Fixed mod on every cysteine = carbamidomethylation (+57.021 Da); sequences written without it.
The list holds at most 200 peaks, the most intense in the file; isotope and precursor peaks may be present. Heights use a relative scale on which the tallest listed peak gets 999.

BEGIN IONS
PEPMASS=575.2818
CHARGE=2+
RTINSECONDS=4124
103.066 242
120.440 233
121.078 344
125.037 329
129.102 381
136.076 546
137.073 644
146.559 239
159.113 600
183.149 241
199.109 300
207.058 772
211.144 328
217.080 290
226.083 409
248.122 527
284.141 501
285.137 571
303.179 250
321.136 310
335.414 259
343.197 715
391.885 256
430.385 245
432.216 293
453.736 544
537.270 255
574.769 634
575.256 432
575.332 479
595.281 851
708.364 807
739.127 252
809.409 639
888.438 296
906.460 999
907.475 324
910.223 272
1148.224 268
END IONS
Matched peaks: {"303.179": "y3 +GAR", "432.216": "y4 +E", "595.281": "y5 +Y", "708.364": "y6 +L", "809.409": "y7 +T", "906.460": "y8 +P", "453.736": "y8++", "888.438": "y8-H2O", "226.083": "b2-H2O", "537.270": "b5-H2O", "136.076": "imm. Y"}
Best candidate: ENPTLYEGAR (confidence 0.99)
Molecular formula: C49H76N14O18
Calculated mass: 1148.5462 Da
Precursor mass error: +2.5 ppm
Bonds covered: 6 of 9
Residues whose order the peaks leave open: E1-N2, G8-R10

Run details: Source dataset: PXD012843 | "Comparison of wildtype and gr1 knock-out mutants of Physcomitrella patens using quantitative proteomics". The biological material was derived from Physcomitrium patens. Sample conditions: material: protonema; treatment: high light; time: 1 h; mixed genotypes: wild type background (plastid roGFP2 sensor line) and gr1 knockout. The digesting enzyme was trypsin. Instrument = Q Exactive; fragmentation = HCD.